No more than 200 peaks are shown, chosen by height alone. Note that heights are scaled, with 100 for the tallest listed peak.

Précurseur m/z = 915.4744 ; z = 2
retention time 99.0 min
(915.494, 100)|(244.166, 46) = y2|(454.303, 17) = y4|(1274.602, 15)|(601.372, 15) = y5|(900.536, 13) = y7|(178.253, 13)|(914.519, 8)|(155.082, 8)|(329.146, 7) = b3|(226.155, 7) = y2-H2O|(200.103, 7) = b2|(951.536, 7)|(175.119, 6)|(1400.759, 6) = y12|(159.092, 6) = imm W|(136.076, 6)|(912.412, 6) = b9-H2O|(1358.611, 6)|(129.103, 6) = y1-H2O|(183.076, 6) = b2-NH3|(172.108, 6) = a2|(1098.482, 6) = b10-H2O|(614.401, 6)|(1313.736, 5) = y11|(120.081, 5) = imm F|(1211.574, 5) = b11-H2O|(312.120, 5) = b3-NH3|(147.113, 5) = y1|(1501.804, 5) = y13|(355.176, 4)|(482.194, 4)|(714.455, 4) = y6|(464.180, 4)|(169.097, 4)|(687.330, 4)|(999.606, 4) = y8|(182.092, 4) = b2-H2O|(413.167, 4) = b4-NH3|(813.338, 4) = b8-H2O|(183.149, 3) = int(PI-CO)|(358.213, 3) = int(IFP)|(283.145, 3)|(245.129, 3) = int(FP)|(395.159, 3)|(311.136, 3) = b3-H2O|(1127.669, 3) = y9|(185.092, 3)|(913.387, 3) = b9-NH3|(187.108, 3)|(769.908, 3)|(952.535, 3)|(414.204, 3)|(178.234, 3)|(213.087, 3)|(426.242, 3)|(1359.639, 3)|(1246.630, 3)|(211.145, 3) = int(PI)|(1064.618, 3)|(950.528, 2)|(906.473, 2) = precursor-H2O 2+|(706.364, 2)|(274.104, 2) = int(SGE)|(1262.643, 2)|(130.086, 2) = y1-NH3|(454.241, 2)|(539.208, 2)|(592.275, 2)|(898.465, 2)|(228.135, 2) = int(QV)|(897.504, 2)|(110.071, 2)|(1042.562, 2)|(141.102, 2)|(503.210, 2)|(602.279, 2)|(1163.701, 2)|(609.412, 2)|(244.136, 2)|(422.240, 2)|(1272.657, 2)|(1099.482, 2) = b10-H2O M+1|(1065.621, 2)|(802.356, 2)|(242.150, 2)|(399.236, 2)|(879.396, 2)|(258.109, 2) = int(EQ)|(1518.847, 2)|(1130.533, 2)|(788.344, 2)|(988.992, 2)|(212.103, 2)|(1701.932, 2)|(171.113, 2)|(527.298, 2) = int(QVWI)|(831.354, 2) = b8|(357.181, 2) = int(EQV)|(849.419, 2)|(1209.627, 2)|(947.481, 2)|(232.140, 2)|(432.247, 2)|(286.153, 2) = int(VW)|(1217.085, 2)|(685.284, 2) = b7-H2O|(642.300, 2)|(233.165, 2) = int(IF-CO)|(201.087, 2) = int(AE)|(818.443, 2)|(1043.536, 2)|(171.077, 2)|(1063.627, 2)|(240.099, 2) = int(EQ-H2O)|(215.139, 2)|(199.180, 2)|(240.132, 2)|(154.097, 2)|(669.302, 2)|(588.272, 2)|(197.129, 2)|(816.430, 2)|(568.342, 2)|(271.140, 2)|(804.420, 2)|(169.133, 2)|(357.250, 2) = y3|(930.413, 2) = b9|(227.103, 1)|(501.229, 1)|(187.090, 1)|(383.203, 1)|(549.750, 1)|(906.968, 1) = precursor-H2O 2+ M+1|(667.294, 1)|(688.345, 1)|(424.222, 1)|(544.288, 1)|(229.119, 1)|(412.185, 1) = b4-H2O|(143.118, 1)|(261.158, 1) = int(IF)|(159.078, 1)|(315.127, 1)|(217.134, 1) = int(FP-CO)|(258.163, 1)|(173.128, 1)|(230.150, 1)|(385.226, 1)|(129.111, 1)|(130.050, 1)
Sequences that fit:
1. QAETSGEQVWIFPIPK (high)
Modified residues: none; Molecular formula: C85H128N20O25; Calculated mass: 1828.9359 Da; Matched intensity: 42%; Taxon: Moorella thermoacetica; Order not shown by the fragments: Q1-A2, G6-E7

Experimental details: Source species: Moorella thermoacetica ATCC 39073. Sample conditions: strain: ATCC 39073. Protease used: trypsin. These are HCD spectra acquired on Orbitrap Fusion Lumos.